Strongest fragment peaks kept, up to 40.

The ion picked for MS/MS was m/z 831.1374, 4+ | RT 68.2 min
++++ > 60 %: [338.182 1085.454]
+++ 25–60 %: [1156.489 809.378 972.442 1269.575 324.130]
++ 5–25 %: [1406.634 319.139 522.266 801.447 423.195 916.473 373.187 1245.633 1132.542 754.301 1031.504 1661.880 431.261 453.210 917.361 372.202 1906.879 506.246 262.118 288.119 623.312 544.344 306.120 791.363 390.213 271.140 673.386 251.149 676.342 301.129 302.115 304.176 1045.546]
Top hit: GHEVVTADYVTDQSGTGVVHLAPAYGEDDYR
Reliability: 99%
Bonds covered: 15 of 30
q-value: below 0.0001
From protein: Isoleucine--tRNA ligase (ileS, A0A0B6AVD3)
Residues: 296-326
Organism: Priestia megaterium
Residues whose order the peaks leave open: G1-E3, A7-D8, V10-Q13, S14-V19, P23-A24, G26-D28, Y30-R31
Fragment assignments:
HL internal	251.15
TAD internal	288.12
b3-H2O	306.12
b3	324.13
y2	338.18
b4	423.20
y3	453.21
b5	522.27
b6	623.31
b7-H2O	676.34
y6	754.30
b8-H2O	791.36
b8	809.38
y7	917.36
b9	972.44
y9	1085.45
y10	1156.49
y11	1269.58
y12	1406.63
y18	1906.88

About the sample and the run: Organism of origin: Priestia megaterium NBRC 15308 = ATCC 14581. Recorded for this sample: strain: NBRC 15308 (ATCC 14581). enzyme=trypsin. For these measurements the instrument was Q Exactive.